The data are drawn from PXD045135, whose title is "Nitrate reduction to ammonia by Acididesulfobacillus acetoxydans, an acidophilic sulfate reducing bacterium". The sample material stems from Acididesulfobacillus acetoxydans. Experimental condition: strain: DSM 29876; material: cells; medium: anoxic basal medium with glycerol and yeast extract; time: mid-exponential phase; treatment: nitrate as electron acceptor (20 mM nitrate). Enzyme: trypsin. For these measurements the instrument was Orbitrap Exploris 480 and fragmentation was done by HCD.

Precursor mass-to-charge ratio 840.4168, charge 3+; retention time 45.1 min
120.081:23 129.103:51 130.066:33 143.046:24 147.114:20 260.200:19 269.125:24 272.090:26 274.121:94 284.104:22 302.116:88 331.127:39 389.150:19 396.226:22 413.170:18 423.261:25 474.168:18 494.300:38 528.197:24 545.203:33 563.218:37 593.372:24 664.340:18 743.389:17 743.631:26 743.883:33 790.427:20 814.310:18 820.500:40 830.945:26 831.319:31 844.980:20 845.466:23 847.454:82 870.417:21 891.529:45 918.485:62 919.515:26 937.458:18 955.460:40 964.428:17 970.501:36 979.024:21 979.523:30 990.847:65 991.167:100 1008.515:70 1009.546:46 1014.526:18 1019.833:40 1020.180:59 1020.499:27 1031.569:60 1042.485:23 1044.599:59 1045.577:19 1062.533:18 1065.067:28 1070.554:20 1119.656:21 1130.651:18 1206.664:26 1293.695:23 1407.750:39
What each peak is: 129.10 is y1-H2O, 891.53 is y8, 820.50 is y7, 331.13 is int(GDAS), 1407.75 is y13, 494.30 is y4, 563.22 is b6, 970.50 is y19-NH3++, 545.20 is b6-H2O, 831.32 is b9, 979.52 is y19++ isotope, 1206.66 is y11, 423.26 is y3, 269.13 is int(PGN), 593.37 is y5, 1293.70 is y12, 396.23 is int(NPAL), 979.02 is y19++, 1119.66 is y10, 844.98 is y16++, 147.11 is y1, 260.20 is y2, 814.31 is b9-NH3
Putative peptide: TGDASMPGNPALNSSDLANLVAYLK
Estimated probability: 90%
Modified residues: none | Molecular formula: C108H175N29O38S | Calculated monoisotopic mass: 2518.2374 Da | Explained intensity: 31% | Bonds covered: 13 of 24 | Protein match: Cytochrome C oxidase, cbb3-type, subunit III (DEACI_0717, A0A8S0W1X0) | Location: 115-139 | Protein's organism: Acididesulfobacillus acetoxydans | Neutral mass: 2518.229 Da
Probable second peptide in the scan: DWSPGEEDWKLPEEWKDTVLAGMADRLGK/4 at m/z 840.41, with 302.12 is b2, 389.15 is b3, 790.43 is y7, 847.45 is y8, 918.49 is y9, 1031.57 is y10